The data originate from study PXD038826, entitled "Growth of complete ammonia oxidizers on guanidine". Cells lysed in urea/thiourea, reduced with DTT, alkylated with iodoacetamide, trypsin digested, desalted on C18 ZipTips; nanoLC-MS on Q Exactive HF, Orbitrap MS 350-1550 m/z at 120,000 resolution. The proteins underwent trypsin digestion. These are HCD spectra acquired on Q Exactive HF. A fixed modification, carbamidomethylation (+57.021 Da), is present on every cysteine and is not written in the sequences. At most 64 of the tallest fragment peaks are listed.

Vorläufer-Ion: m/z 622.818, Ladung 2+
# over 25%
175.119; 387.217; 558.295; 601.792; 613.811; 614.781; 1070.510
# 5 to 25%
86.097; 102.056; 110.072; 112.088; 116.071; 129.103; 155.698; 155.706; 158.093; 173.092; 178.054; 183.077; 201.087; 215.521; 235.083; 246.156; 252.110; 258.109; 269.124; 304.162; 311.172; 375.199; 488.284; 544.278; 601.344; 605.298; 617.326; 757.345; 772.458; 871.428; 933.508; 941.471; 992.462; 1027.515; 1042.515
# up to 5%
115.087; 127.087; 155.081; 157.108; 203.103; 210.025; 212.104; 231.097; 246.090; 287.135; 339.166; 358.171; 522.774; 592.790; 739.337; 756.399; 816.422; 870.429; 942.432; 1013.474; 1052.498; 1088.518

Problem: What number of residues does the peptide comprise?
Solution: A total of 11 residues.

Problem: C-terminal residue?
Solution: The residue is arginine (R).

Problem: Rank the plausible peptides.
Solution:
  EAGVDREIAER, 99%

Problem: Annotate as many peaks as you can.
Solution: y1+ at 175.119 | y2+ at 304.162 | y3+ at 375.199 | y4+ at 488.284 | y5+ at 617.326 | y6++ at 387.217 | y9++ at 522.774 | y10++ at 558.295 | b2+ at 201.087 | b3+ at 258.109 | b7+ at 757.345 | b8+ at 870.429 | b9+ at 941.471 | b10+ at 1070.510 | y1-H2O+ at 157.108 | y1-NH3+ at 158.093 | y2-NH3+ at 287.135 | y3-NH3+ at 358.171 | y6-NH3+ at 756.399 | y7-NH3+ at 871.428 | y9-NH3+ at 1027.515 | b2-H2O+ at 183.077 | b4-H2O+ at 339.166 | b7-H2O+ at 739.337 | b10-H2O+ at 1052.498 | a1+ at 102.056 | a2+ at 173.092 | a10+ at 1042.515 | precursor-H2O++ at 613.811 | imm(L/I) at 86.097 | imm(R-NH3) at 112.088